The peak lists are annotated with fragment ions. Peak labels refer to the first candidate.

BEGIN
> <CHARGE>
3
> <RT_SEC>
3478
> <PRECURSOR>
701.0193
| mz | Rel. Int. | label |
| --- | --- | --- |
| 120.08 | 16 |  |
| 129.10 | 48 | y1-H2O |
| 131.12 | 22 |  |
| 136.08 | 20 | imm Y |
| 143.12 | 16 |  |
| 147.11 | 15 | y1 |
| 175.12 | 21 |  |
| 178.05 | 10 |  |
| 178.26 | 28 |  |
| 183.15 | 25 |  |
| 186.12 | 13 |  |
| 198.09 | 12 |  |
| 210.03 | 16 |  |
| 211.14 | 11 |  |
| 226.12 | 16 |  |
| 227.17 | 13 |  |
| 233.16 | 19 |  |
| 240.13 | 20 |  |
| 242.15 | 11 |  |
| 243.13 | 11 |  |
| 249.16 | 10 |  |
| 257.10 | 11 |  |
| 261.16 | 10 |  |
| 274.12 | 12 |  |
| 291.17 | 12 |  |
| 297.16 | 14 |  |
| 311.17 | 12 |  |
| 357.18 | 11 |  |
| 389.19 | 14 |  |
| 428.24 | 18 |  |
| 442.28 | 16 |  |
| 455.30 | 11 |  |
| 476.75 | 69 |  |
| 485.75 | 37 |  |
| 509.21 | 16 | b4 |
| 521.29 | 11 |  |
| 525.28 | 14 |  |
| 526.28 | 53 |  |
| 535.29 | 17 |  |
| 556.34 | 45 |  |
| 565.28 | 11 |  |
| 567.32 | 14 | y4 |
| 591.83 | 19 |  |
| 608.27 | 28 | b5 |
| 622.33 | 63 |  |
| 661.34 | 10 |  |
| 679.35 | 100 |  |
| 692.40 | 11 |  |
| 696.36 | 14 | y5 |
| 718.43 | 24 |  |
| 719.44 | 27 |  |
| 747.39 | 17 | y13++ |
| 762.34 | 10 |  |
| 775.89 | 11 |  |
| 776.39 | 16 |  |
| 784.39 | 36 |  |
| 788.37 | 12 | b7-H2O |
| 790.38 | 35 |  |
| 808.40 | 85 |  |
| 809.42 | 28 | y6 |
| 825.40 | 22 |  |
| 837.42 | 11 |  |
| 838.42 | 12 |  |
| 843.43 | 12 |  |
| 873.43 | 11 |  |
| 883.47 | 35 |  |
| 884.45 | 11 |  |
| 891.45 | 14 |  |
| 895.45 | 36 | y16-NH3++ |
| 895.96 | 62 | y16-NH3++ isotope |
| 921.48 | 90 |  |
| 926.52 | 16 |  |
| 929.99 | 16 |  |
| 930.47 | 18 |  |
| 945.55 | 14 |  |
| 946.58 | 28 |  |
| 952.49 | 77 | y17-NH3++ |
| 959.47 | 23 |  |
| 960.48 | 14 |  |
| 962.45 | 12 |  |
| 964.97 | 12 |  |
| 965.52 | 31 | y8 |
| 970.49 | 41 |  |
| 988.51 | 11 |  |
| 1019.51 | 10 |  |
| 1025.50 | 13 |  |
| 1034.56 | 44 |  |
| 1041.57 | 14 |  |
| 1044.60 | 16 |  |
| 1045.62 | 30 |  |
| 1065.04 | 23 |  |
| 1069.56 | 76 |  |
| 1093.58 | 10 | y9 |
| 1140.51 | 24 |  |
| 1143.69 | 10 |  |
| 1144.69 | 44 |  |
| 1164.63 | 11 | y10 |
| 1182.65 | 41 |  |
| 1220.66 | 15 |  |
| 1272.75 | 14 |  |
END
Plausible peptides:
#1 [+43.0058]-HNDVVPTMAQGVIEYKEK [low, 40%]
#2 something unlisted [low, 60%]

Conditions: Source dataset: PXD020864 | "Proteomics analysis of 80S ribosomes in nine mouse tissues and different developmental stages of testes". Species sampled: Mus musculus. Sample details: material: kidney; time: adult; extract: 80S ribosome (monosome) proteins. The sample was digested using trypsin. Instrument: Orbitrap Fusion Lumos, HCD.